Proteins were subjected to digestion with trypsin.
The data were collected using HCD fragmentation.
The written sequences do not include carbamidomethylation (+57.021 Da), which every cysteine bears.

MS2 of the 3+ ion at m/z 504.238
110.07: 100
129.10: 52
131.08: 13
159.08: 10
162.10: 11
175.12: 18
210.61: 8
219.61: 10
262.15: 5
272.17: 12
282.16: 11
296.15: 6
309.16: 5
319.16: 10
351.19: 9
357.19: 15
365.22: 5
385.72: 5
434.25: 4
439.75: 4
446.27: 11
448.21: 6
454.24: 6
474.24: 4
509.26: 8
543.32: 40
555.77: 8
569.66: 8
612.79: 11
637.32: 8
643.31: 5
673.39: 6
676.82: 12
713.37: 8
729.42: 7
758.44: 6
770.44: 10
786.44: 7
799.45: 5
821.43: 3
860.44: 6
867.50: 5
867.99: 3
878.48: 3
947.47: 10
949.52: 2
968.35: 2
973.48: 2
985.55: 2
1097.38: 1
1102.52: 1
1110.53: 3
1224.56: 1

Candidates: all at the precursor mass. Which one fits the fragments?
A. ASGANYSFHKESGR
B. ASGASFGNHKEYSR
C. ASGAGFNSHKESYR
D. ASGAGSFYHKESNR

A (ASGANYSFHKESGR).

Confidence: 0.99
Assignments: 110.07 is imm H; 131.08 is a2+; 159.08 is b2+; 175.12 is y1+; 357.19 is y6++; 448.21 is y4+; 555.77 is y9++; 612.79 is y10++; 676.82 is y12++; 713.37 is y6+; 860.44 is y7+; 947.47 is y8+; 1110.53 is y9+; 1224.56 is y10+